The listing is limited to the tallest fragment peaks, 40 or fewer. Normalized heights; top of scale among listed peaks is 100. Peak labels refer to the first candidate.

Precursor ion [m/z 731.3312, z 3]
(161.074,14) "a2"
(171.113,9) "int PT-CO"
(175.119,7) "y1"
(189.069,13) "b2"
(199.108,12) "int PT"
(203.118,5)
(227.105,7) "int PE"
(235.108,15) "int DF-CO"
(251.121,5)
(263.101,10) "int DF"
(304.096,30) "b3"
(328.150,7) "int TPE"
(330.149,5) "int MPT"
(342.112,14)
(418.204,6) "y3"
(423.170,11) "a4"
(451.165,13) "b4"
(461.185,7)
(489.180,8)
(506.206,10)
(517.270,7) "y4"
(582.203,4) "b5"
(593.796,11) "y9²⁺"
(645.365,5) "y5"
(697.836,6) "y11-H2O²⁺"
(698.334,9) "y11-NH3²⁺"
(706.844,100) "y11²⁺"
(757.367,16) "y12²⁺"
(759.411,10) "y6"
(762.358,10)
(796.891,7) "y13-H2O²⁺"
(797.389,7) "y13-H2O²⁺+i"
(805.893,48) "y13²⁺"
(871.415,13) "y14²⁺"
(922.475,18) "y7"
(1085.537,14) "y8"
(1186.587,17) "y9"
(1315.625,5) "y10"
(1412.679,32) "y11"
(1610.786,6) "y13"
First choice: GMDFMPTPETYYNKVNER
Reliability: very high
Other contenders: none in contention
Mods: none
Calculated mass: 2190.9714 Da
Bond coverage: 15 of 17
Observed mass: 2190.972 Da
Stretches of unproven order: G1-M2, N16-E17

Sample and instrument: Cells grown in liquid culture; proteins loaded on SP3 beads, reduced, alkylated and trypsin-digested; peptides analysed by shotgun LC-MS/MS on a Q Exactive HF. Sample details: organism: unclassified Chromatiaceae bacterium; strain: isolate SS13; material: cells. enzyme=trypsin. The experiment used Q Exactive HF as its mass spectrometer.